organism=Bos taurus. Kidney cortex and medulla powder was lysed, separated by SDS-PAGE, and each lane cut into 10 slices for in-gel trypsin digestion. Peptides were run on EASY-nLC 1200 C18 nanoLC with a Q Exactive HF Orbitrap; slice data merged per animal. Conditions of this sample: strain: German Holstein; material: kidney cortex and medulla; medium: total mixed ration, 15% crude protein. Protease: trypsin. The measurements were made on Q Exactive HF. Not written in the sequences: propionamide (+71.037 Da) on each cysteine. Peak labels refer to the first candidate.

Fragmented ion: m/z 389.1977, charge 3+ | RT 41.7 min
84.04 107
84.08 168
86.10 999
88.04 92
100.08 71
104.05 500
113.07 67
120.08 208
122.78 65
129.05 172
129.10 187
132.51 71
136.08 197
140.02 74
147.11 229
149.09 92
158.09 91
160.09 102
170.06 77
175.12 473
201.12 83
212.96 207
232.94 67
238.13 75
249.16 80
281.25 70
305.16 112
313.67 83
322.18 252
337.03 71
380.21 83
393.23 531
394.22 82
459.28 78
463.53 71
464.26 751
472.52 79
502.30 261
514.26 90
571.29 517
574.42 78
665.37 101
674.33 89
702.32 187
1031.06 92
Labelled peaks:
- 86.10: imm(L/I)
- 464.26: y4
- 393.23: y3
- 571.29: b5
- 104.05: imm(M)
- 175.12: y1
- 322.18: y2
- 120.08: imm(F)
- 702.32: b6
- 305.16: y2-NH3
- 84.04: imm(E-H2O)
- 88.04: a1
- 158.09: y1-NH3
- 514.26: b4
- 674.33: a6
First choice: DRLEGMAAFR [99%]
Mass error: +0.3 ppm | Share of listed intensity explained: 61% | Bond coverage: 6 of 9 | Protein match: Enoyl-CoA hydratase domain-containing protein 2, mitochondrial (ECHDC2, Q2TBT3) | Location: 277-286 | Neutral mass: 1164.571 Da | Residues whose order the peaks leave open: D1-E4